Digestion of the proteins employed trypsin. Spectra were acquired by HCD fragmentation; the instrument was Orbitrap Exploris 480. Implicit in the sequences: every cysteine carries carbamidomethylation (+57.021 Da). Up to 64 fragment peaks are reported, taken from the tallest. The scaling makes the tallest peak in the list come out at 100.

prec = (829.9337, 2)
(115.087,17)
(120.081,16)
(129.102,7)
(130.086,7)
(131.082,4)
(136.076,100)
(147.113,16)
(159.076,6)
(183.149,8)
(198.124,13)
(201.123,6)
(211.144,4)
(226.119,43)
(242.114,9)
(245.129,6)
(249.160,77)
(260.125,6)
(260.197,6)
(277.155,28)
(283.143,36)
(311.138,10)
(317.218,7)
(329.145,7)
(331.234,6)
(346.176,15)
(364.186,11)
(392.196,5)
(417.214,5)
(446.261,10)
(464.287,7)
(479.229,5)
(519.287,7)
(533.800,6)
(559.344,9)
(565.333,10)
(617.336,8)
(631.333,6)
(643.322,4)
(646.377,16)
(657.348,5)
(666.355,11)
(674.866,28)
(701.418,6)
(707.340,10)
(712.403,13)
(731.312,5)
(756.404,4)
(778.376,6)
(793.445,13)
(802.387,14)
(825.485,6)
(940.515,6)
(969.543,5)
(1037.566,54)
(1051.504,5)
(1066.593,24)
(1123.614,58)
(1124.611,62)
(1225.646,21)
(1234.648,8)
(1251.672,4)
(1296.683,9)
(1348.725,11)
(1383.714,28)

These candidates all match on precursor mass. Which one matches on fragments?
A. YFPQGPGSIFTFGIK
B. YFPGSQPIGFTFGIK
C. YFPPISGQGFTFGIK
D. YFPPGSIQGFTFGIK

A = YFPQGPGSIFTFGIK.

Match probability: 99%
Assignments:
m/z 120.081: immonium F
m/z 129.102: y1-H2O+
m/z 130.086: y1-NH3+
m/z 136.076: immonium Y
m/z 147.113: y1+
m/z 198.124: int. PQ-CO
m/z 201.123: int. SI
m/z 226.119: int. PQ
m/z 242.114: int. PGS
m/z 245.129: int. FP
m/z 260.197: y2+
m/z 283.143: a2+
m/z 311.138: b2+
m/z 317.218: y3+
m/z 464.287: y4+
m/z 533.800: y10++
m/z 565.333: y5+
m/z 617.336: y12-H2O++
m/z 666.355: y13-NH3++
m/z 674.866: y13++
m/z 712.403: y6+
m/z 825.485: y7+
m/z 969.543: y9+
m/z 1066.593: y10+
m/z 1123.614: y11+
m/z 1124.611: y11+ isotope
m/z 1234.648: y12-NH3+
m/z 1251.672: y12+
m/z 1348.725: y13+